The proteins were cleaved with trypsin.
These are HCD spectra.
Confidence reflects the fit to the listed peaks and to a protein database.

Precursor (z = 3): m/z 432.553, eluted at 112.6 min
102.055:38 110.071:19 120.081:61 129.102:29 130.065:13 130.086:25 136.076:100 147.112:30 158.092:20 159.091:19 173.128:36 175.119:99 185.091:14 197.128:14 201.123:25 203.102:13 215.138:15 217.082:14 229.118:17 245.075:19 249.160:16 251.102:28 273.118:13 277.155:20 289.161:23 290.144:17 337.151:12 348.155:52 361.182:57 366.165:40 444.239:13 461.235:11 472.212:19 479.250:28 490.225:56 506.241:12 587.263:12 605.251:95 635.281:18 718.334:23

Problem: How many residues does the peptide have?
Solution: 11 amino acid residues.

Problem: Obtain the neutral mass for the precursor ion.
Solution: Applying (m/z − 1.00728) × 3 yields 1294.637 Da.

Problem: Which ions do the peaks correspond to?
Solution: 175.119 (y1 +R), 290.144 (y2 +D), 361.182 (y3 +A), 490.225 (y4 +E), 605.251 (y5 +D), 718.334 (y6 +L), 203.102 (b2 +TT), 366.165 (b3 +Y), 479.250 (b4 +L), 158.092 (y1-NH3), 273.118 (y2-NH3), 472.212 (y4-H2O), 185.091 (b2-H2O), 348.155 (b3-H2O), 461.235 (b4-H2O), 201.123 (internal LD-CO), 217.082 (internal DE-CO), 229.118 (internal LD), 245.075 (internal DE), 249.160 (internal YL-CO), 277.155 (internal YL), 102.055 (immonium E), 136.076 (immonium Y)

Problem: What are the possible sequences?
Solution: TTYLVLDEADR (0.99)

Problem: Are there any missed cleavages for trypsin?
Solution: None.